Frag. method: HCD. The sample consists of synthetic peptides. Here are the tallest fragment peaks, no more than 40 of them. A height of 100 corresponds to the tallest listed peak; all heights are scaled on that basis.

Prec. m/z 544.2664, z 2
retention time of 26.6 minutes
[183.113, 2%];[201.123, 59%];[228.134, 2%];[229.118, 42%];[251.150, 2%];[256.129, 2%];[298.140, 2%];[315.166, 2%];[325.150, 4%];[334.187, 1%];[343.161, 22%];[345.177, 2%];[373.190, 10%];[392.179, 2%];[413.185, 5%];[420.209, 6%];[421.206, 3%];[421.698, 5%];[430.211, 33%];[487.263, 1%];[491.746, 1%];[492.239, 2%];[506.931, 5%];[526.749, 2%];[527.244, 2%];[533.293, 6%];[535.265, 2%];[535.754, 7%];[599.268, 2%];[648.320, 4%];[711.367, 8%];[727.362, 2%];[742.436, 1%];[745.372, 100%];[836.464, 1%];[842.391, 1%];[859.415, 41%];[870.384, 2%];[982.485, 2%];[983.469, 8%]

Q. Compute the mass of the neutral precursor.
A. That works out to 1086.518 Da: (m/z − 1.00728) × 2.

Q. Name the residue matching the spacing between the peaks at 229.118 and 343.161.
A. The peaks are 114.043 apart, matching asparagine (N) with residue mass 114.043.

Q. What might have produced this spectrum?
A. DLNPDIGTDK
ID confidence: 99%
Competing matches: none in contention

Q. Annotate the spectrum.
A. 201.123 is a(2); 228.134 is int. LN; 229.118 is b(2); 315.166 is a(3); 325.150 is b(3)-H2O; 343.161 is b(3); 345.177 is y(3)-H2O; 373.190 is y(7)++; 420.209 is y(4); 421.206 is y(8)-H2O++; 421.698 is y(8)-NH3++; 430.211 is y(8)++; 533.293 is y(5); 535.265 is prec-H2O++; 535.754 is prec-NH3++; 599.268 is int. PDIGTD; 648.320 is y(6); 727.362 is y(7)-H2O; 745.372 is y(7); 842.391 is y(8)-NH3; 859.415 is y(8)

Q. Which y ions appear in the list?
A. y4, y5, y6, y7 and y8.

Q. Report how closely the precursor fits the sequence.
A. Theoretical m/z 544.2669; mass error -1.0 ppm.

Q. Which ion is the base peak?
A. The peak at m/z 745.372 belongs to y(7), i.e. the last 7 residues (PDIGTDK), charge 1+.

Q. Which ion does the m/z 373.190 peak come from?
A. m/z 373.190 = y(7)++; the last 7 residues (PDIGTDK), charge 2+.